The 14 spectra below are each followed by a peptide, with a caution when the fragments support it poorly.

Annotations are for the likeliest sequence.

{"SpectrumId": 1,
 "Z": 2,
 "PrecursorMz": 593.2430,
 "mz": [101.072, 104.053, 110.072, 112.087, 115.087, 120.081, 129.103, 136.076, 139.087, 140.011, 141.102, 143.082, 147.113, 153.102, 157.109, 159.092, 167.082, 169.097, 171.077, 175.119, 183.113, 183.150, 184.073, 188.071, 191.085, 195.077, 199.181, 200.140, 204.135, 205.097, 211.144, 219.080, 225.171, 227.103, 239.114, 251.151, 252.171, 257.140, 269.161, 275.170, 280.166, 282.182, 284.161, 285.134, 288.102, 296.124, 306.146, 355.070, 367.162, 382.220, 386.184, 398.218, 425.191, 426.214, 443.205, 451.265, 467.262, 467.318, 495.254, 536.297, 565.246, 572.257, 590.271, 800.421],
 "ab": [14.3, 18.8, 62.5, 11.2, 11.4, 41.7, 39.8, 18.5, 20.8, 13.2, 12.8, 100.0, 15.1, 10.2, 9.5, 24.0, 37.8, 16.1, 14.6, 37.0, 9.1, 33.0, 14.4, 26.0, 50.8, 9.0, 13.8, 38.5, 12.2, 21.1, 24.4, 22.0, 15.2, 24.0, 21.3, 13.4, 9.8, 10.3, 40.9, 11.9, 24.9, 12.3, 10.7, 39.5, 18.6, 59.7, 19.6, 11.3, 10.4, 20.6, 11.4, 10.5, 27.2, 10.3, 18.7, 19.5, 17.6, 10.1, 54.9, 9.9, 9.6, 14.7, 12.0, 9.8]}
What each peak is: 205.097 y1; 306.146 y2; 443.205 y3; 590.271 y4; 800.421 y6; 219.080 b2; 425.191 y3-H2O; 572.257 y4-H2O; 288.102 b3-H3PO4; 191.085 a2; 386.184 internal FHT; 398.218 internal LFH; 104.053 imm. M; 110.072 imm. H; 120.081 imm. F; 159.092 imm. W
Candidate sequences:
* SMS[+79.9663]PLFHTW (prob. 90%)
Calculated mass: 1184.4726 Da | Mass error: -1.0 ppm | Explained intensity: 27% | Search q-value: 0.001 | From protein: Uncharacterized protein (NCU01881, V5IQP0) | Residues: 662-670 | Species: Neurospora crassa | Peptide ends: one end was not made by the enzyme | Residues whose order the peaks leave open: S1-M2, P4-L5

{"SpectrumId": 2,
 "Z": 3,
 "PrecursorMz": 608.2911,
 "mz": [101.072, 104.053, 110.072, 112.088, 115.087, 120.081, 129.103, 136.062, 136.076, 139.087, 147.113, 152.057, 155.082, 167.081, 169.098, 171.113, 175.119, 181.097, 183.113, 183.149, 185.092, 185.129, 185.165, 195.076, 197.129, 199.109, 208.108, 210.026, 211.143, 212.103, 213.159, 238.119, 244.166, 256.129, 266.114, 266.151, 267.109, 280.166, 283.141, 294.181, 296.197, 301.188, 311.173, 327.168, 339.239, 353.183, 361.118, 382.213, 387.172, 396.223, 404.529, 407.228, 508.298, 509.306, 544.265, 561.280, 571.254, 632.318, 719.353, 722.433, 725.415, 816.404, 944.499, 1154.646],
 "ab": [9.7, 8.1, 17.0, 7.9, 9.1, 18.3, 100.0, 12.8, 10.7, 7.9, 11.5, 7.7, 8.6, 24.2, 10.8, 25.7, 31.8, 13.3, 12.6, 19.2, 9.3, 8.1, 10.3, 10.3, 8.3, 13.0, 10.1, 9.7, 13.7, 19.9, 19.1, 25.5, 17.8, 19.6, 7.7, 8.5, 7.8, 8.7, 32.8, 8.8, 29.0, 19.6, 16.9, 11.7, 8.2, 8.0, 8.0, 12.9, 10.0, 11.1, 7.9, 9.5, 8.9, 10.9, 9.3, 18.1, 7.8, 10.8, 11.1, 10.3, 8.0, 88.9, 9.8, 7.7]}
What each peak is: 175.119 y1; 561.280 y5; 632.318 y6; 719.353 y7; 816.404 y8; 944.499 y9; 1154.646 y11; 199.109 b2; 256.129 b3; 387.172 b4; 181.097 b2-H2O; 238.119 b3-H2O; 571.254 b6-H3PO4; 171.113 a2; 327.168 internal SAPA; 339.239 internal PLK; 353.183 internal PSAP; 104.053 imm. M; 112.088 imm. R-NH3
Candidate sequences:
* PTGMTT[+79.9663]PLKPSAPAMSR (prob. 85%)
* PTGMT[+79.9663]TPLKPSAPAMSR (prob. 15%)
Same sequence; the site is what is uncertain.
Calculated mass: 1821.8518 Da | Mass error: -0.2 ppm | Explained intensity: 34% | From protein: Uncharacterized protein (NCU06851, Q1K8K3) | Residues: 483-499 | Species: Neurospora crassa | Residues whose order the peaks leave open: P1-T2, T5-T6, P7-L8, P13-S16

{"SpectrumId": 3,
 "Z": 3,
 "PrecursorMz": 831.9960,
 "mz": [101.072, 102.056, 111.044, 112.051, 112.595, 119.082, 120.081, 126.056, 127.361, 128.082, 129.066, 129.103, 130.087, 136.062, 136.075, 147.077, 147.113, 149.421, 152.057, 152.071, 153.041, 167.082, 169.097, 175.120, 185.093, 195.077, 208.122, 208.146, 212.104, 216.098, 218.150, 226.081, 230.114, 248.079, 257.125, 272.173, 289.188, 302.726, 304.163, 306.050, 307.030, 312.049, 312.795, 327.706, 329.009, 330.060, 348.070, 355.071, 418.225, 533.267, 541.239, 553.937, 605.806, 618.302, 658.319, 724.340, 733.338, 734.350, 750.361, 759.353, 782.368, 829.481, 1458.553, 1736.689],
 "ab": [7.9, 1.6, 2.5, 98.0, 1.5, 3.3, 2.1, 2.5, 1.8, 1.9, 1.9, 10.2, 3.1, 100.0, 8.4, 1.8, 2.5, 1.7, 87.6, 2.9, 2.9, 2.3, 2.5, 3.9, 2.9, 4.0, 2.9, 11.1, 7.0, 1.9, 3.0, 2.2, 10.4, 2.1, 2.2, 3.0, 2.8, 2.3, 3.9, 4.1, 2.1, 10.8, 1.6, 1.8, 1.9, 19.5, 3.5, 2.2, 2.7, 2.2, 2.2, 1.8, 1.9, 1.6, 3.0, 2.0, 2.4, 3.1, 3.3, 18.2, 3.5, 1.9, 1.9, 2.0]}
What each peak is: 147.113 y1; 218.150 y2; 289.188 y3; 759.353 y7; 230.114 b2; 658.319 b6; 129.103 y1-H2O; 130.087 y1-NH3; 212.104 b2-H2O; 541.239 b5-H2O; 101.072 imm. Q; 102.056 imm. E
Candidate sequences:
* TQQSNVQQIES[+79.9663]DT[+79.9663]DPEDEAAK as its M+1 isotope (prob. 75%)
* TQQS[+79.9663]NVQQIESDT[+79.9663]DPEDEAAK as its M+1 isotope (prob. 10%)
* TQQS[+79.9663]NVQQIES[+79.9663]DTDPEDEAAK as its M+1 isotope (prob. 5%)
Same sequence; the site is what is uncertain.
From protein: SH3 domain-containing protein (NCU00006, U9W339) | Residues: 295-315 | Species: Neurospora crassa

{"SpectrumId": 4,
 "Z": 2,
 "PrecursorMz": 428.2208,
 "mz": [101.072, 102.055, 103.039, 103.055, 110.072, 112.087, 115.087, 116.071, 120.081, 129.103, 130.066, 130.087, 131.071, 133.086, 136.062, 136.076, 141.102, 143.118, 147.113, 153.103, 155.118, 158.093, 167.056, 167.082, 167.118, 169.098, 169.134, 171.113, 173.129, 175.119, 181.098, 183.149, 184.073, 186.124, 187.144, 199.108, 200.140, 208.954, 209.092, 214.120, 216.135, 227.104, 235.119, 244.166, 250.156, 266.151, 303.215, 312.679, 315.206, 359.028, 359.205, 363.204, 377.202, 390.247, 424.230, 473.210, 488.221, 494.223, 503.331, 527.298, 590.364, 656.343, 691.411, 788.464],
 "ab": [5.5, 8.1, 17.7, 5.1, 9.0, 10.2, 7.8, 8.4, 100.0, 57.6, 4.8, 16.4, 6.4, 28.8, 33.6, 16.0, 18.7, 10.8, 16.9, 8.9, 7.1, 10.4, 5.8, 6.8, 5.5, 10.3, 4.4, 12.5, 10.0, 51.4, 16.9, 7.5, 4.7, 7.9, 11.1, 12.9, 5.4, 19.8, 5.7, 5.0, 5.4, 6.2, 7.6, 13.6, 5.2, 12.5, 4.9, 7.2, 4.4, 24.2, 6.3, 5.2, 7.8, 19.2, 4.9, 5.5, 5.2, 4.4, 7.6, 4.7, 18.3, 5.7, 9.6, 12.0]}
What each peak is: -
Candidate sequences: unknown

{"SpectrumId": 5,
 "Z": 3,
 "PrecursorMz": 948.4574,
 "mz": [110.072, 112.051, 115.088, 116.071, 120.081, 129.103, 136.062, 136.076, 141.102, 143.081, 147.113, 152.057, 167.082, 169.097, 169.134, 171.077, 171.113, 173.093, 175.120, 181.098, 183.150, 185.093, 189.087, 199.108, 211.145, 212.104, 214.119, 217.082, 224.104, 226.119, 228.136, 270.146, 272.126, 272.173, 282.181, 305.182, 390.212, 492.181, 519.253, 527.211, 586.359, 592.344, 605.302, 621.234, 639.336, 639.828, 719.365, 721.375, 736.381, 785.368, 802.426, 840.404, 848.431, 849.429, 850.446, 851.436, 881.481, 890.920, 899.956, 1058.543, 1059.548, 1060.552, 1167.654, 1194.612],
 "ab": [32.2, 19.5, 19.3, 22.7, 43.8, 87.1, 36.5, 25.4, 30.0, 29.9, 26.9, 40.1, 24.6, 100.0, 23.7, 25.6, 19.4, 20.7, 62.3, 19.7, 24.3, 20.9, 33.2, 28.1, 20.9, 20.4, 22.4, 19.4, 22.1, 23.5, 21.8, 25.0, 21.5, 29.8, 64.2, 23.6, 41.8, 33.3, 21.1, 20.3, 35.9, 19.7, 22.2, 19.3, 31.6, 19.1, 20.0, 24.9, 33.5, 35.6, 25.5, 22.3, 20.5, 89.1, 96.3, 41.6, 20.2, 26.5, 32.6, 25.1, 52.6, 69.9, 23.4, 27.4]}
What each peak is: 147.113 y1; 305.182 y3; 586.359 y6; 881.481 y9; 1194.612 y12; 785.368 y15++; 189.087 b2; 1058.543 b11; 129.103 y1-H2O; 736.381 y15-H3PO4++; 171.077 b2-H2O; 272.126 b3-H2O; 110.072 imm. H; 1059.548 b11 isotope; 1060.552 b11 2nd isotope
Candidate sequences:
* STTDSATPAIINTPPT[+79.9663]PTDHSAPALSAK as its M+1 isotope (prob. 85%)
Calculated mass: 2841.3433 Da | Explained intensity: 26% | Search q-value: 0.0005 | From protein: VASt domain-containing protein (NCU06999, V5IMX1) | Residues: 283-310 | Species: Neurospora crassa | Residues whose order the peaks leave open: S1-T2, T3-I11, N12-T13, P14-T16, P17-D19, H20-A22, P23-L25, S26-A27

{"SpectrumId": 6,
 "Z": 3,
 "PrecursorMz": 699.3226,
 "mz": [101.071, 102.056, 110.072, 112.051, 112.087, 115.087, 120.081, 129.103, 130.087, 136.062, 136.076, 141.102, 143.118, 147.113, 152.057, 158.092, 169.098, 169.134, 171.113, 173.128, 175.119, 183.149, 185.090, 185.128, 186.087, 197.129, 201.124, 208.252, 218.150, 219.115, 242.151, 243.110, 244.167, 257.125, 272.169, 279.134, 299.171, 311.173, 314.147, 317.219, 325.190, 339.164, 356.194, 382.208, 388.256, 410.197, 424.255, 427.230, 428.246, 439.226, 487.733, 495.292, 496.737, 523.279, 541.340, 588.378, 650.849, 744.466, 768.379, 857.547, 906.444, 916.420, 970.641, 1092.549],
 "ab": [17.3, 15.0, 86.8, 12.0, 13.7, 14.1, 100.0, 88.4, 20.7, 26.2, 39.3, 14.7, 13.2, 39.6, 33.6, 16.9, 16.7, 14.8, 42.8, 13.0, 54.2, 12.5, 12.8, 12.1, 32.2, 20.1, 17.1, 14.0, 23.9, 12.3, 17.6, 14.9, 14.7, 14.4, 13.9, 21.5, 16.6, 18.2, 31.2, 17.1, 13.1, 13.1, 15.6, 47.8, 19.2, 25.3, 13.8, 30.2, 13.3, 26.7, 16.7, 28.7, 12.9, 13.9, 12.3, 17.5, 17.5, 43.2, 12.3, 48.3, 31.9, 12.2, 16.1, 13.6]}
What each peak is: 175.119 y1; 906.444 y8; 1092.549 y10; 158.092 y1-NH3; 768.379 b8-H3PO4; 496.737 b10-H3PO4++; 110.072 imm. H; 112.087 imm. R-NH3; 136.076 imm. Y
Candidate sequences:
* GT[+79.9663]PRPGYGHSVGNSLSSWR as its M+1 isotope (prob. 80%)

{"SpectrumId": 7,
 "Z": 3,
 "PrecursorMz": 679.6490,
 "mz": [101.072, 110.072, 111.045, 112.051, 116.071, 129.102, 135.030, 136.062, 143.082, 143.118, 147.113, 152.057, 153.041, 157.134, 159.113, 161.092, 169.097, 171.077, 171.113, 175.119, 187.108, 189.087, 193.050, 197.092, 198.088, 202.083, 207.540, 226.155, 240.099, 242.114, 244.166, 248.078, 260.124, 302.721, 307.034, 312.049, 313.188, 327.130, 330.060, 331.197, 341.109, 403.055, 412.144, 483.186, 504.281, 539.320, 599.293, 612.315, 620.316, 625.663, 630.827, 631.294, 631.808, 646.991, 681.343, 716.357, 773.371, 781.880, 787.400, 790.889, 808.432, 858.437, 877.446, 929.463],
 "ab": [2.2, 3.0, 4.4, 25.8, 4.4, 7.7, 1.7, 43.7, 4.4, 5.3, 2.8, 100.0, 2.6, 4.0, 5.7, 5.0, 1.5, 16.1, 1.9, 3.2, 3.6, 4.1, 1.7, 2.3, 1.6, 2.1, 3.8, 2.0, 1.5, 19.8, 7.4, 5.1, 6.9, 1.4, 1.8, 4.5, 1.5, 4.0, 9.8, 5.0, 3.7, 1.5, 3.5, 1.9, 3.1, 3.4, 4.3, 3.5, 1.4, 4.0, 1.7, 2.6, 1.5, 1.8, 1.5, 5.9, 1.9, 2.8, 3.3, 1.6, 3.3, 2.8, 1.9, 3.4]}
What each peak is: 147.113 y1; 244.166 y2; 331.197 y3; 612.315 y6; 808.432 y8; 189.087 b2; 260.124 b3; 129.102 y1-H2O; 226.155 y2-H2O; 313.188 y3-H2O; 877.446 y9-H3PO4; 790.889 y16-H3PO4++; 171.077 b2-H2O; 242.114 b3-H2O; 161.092 a2; 646.991 precursor-H3PO4+++; 110.072 imm. H
Candidate sequences:
* STAVSNTDGKTS[+79.9663]PVGSHSPK (prob. 85%)
* STAVSNTDGKT[+79.9663]SPVGSHSPK (prob. 10%)
Same sequence; the site is what is uncertain.
Calculated mass: 2035.9212 Da | Mass error: +2.0 ppm | Explained intensity: 23% | From protein: Mannose-1-phosphate guanyltransferase (NCU03548, Q1K4M0) | Residues: 308-327 | Species: Neurospora crassa | Peptide ends: one end was not made by the enzyme | Residues whose order the peaks leave open: S1-T2, V4-S12, P13-V14, G15-H17

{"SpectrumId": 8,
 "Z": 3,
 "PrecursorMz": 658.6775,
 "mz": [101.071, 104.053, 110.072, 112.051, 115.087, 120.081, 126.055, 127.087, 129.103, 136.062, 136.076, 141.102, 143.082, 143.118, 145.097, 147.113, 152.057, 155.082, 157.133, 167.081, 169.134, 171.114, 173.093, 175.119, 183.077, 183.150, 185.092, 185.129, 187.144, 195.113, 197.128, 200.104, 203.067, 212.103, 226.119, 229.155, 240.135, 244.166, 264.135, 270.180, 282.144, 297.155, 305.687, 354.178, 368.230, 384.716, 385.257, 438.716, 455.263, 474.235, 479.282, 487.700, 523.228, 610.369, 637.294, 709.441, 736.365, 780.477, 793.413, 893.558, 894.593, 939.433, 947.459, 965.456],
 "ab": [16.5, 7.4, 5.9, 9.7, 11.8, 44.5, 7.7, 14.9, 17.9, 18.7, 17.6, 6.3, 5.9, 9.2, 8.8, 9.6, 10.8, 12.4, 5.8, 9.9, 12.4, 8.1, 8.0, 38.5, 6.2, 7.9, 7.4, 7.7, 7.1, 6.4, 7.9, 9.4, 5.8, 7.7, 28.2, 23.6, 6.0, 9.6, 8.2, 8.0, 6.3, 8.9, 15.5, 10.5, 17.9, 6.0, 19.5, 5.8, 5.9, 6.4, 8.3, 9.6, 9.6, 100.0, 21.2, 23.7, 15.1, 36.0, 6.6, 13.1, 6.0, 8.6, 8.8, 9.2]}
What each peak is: -
Candidate sequences: unknown

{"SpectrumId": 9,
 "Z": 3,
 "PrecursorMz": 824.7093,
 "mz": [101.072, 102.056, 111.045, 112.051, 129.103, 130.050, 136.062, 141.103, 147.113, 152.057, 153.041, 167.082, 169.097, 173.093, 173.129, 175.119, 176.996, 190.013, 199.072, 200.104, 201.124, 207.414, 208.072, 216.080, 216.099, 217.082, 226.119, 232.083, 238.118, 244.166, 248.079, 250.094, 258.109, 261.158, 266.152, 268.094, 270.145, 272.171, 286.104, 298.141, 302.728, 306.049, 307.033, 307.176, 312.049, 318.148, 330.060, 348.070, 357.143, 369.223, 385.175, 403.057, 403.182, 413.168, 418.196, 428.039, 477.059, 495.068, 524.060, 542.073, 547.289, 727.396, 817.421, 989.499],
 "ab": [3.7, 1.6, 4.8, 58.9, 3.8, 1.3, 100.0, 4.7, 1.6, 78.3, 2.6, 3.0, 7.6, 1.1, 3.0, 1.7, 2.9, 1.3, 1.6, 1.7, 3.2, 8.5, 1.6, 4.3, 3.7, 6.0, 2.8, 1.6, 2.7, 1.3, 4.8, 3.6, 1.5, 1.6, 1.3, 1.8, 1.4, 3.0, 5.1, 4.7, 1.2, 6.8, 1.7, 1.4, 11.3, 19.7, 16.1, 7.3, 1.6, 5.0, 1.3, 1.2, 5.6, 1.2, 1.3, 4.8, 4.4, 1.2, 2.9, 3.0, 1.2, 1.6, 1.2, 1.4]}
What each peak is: 147.113 y1; 261.158 y2; 817.421 y8; 989.499 y10; 129.103 y1-H2O; 286.104 b3-H2O; 357.143 b4-H2O; 101.072 imm. Q
Candidate sequences:
* DSTAQTSAQVASS[+79.9663]PAATASNGNLNK as its M+1 isotope (prob. 35%)
* DSTAQTSAQVAS[+79.9663]SPAATASNGNLNK as its M+1 isotope (prob. 10%)
Same sequence; the site is what is uncertain.

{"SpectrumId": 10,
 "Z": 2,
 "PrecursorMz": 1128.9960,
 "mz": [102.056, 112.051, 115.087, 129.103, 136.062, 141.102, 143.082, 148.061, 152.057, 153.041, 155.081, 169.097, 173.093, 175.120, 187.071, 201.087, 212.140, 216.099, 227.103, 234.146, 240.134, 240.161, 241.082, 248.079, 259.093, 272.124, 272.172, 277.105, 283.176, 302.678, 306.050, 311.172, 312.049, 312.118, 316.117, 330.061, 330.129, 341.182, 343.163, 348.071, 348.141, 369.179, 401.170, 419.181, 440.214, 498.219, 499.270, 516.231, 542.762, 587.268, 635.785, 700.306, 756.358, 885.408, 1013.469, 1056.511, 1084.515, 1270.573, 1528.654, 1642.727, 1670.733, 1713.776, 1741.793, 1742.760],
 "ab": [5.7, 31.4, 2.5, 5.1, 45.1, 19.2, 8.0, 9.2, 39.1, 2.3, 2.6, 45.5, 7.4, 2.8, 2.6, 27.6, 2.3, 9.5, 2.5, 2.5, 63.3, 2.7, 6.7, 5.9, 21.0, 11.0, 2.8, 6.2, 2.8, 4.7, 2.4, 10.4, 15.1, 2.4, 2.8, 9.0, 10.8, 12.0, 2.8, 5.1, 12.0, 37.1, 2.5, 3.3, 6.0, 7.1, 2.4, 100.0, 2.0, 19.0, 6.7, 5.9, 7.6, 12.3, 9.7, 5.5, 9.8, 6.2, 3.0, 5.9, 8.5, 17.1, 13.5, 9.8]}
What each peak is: 148.061 y1; 277.105 y2; 348.141 y3; 419.181 y4; 516.231 y5; 587.268 y6; 201.087 b2; 272.124 b3; 343.163 b4; 499.270 b5; 756.358 b7; 885.408 b8; 1013.469 b9; 1084.515 b10; 1270.573 b12; 635.785 b12++; 700.306 b13++; 1528.654 b14; 1670.733 b16; 1741.793 b17; 259.093 y2-H2O; 330.129 y3-H2O; 401.170 y4-H2O; 498.219 y5-H2O; 173.093 a2; 1056.511 a10; 1642.727 a16; 1713.776 a17; 115.087 internal AA-CO; 141.102 internal AP-CO; 143.082 internal AA; 169.097 internal AP; 187.071 internal GE; 240.134 internal AAP; 311.172 internal AAAP; 316.117 internal GEE; 369.179 internal PAAE; 102.056 imm. E
Candidate sequences:
* AEAARQEEQAGEEEAAAPAAEE (prob. 99%)
Calculated mass: 2255.9778 Da | Mass error: -0.2 ppm | Explained intensity: 70% | From protein: 40S ribosomal protein S3 (crp-10, Q7RV52) | Residues: 241-262 | Species: Neurospora crassa | Peptide ends: one end was not made by the enzyme | Residues whose order the peaks leave open: A1-E2, Q6-E7, G11-E12

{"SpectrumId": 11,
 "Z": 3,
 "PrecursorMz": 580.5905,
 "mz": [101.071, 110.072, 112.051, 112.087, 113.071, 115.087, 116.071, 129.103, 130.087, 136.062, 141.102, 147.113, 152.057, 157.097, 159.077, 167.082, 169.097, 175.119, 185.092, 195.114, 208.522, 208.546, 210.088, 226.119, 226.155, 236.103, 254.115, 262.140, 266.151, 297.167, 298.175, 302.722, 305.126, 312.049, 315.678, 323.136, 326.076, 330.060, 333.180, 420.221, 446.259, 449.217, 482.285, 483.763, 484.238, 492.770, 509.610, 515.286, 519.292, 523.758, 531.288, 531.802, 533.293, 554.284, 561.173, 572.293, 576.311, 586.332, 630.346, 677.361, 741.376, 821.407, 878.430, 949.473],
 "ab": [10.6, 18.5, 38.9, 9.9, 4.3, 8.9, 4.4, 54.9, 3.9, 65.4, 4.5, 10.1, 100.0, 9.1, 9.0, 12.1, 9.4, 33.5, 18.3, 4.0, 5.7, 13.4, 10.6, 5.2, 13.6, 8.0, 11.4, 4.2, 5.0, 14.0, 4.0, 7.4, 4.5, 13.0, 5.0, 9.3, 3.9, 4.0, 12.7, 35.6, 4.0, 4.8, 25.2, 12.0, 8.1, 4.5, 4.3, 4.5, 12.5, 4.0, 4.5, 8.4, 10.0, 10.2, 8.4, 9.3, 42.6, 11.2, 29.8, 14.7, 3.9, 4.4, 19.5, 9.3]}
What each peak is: 175.119 y1; 420.221 y4; 519.292 y5; 576.311 y6; 677.361 y7; 821.407 y9; 878.430 y10; 949.473 y11; 572.293 y13++; 159.077 b2; 326.076 b3; 226.119 internal PAG; 266.151 internal PPA; 112.087 imm. R-NH3
Candidate sequences:
* ASS[+79.9663]PSSPPAGGSTGVSSAR (prob. 70%)
* ASSPSS[+79.9663]PPAGGSTGVSSAR (prob. 20%)
* ASSPS[+79.9663]SPPAGGSTGVSSAR (prob. 5%)
Same sequence; the site is what is uncertain.
From protein: Uncharacterized protein (NCU08379, Q7SGN7) | Residues: 6-24 | Species: Neurospora crassa

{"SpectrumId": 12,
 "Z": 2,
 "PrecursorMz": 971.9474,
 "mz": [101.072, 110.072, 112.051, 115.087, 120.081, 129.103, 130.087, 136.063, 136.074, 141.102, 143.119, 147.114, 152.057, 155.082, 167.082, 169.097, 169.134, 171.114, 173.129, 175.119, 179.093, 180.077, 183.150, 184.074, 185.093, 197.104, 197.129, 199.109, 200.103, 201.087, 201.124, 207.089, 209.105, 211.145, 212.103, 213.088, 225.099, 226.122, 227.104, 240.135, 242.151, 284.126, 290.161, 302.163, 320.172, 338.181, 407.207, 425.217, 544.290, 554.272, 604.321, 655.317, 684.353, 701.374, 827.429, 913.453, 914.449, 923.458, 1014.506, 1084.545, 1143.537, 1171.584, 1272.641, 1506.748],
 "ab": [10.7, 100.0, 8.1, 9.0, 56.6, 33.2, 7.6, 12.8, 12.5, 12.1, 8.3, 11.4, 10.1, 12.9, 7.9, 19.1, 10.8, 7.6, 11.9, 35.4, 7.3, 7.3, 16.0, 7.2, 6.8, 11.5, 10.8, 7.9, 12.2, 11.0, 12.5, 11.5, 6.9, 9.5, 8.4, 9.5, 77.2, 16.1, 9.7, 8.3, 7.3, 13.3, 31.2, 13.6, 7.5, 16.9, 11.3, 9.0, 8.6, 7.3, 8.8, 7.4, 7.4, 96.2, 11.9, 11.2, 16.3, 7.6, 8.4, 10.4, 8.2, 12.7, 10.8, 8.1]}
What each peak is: 175.119 y1; 604.321 y6; 701.374 y7; 225.099 b2; 338.181 b3; 425.217 b4; 684.353 y7-NH3; 914.449 y10-H3PO4; 1084.545 y12-H3PO4; 1171.584 y13-H3PO4; 1272.641 y14-H3PO4; 1506.748 y16-H3PO4; 207.089 b2-H2O; 320.172 b3-H2O; 407.207 b4-H2O; 554.272 b5-H2O; 655.317 b6-H2O; 1143.537 b12-H3PO4; 197.104 a2; 143.119 internal GL-CO; 155.082 internal PG; 171.114 internal GL; 173.129 internal SI-CO; 201.124 internal SI; 110.072 imm. H; 120.081 imm. F
Candidate sequences:
* HSISFTSGLSGS[+79.9663]PPGAGFR as its M+1 isotope (prob. 90%)
* HSISFTSGLS[+79.9663]GSPPGAGFR as its M+1 isotope (prob. 10%)
Same sequence; the site is what is uncertain.
Calculated mass: 1940.8782 Da | Explained intensity: 57% | From protein: Uncharacterized protein (NCU02526, Q7SHT7) | Residues: 154-172 | Species: Neurospora crassa | Residues whose order the peaks leave open: H1-S2, F5-S12, P14-F18

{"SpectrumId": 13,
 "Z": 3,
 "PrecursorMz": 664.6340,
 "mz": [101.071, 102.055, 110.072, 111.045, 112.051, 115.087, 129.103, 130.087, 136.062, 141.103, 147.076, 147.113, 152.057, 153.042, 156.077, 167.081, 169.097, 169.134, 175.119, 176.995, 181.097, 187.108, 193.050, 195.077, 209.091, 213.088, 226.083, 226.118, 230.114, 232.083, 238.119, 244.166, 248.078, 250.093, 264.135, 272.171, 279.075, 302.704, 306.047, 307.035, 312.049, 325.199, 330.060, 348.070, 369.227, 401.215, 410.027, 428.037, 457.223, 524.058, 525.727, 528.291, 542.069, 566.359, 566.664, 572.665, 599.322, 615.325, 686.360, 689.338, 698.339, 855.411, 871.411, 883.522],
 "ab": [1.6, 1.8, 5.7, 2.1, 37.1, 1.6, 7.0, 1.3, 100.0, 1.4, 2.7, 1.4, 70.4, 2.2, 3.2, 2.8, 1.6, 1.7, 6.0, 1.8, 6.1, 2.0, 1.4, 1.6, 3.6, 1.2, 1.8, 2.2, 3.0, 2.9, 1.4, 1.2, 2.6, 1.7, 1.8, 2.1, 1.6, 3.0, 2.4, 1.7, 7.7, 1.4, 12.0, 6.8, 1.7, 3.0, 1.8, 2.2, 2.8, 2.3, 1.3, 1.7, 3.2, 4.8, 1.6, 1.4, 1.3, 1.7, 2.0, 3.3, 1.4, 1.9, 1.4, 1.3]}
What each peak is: 175.119 y1; 401.215 y3; 871.411 y7; 698.339 b6-H3PO4; 101.071 imm. Q; 102.055 imm. E
Candidate sequences:
* KEDIET[+79.9663]PVQNNNQPER as its M+1 isotope (prob. 35%)

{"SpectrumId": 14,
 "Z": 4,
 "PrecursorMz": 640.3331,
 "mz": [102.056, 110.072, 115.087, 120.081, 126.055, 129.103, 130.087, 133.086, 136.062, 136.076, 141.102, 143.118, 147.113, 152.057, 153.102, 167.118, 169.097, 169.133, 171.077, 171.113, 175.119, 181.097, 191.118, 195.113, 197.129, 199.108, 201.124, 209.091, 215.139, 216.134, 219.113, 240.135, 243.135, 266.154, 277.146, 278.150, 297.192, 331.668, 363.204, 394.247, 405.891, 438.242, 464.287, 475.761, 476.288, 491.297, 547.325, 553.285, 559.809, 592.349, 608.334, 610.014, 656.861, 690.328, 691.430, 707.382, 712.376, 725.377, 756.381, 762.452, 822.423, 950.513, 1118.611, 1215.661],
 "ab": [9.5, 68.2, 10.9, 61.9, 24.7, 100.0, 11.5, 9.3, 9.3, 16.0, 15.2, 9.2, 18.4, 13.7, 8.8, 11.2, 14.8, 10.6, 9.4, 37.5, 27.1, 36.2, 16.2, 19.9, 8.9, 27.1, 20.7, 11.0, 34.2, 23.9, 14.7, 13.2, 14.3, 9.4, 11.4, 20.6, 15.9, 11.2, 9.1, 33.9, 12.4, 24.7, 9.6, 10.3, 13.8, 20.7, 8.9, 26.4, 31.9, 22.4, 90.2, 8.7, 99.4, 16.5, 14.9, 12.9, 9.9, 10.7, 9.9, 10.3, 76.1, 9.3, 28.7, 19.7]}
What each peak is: 175.119 y1; 553.285 y5; 277.146 y5++; 725.377 y7; 822.423 y8; 950.513 y9; 475.761 y9++; 1118.611 y11; 559.809 y11++; 1215.661 y12; 608.334 y12++; 405.891 y12+++; 656.861 y13++; 438.242 y13+++; 707.382 y14++; 216.134 b2; 690.328 b6; 199.108 b2-NH3; 592.349 b6-H3PO4; 762.452 b8-H3PO4; 141.102 internal PA-CO; 143.118 internal VA-CO; 167.118 internal PP-CO; 169.097 internal PA; 169.133 internal PV-CO; 171.113 internal VA; 195.113 internal PP; 197.129 internal PV; 297.192 internal PAK; 363.204 internal PPPA; 394.247 internal PPAK; 464.287 internal PPVVA; 491.297 internal PPPAK; 110.072 imm. H
Candidate sequences:
* SKT[+79.9663]PPVVASTPTPPPAKPTAPSHGR (prob. 95%)
Calculated mass: 2557.3054 Da | Mass error: -0.8 ppm | Explained intensity: 61% | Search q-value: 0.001 | From protein: MIF4G domain-containing protein (NCU07868, U9WGE0) | Residues: 583-607 | Species: Neurospora crassa | Peptide ends: one end was not made by the enzyme | Residues whose order the peaks leave open: S1-K2, T3-V6, V7-P11, P15-A16, T19-A20, P21-G24

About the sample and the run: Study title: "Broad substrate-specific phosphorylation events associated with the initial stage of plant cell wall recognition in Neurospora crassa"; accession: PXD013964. The sample material stems from Neurospora crassa. The proteins had been digested by trypsin. Tandem mass spectra were obtained on Q Exactive.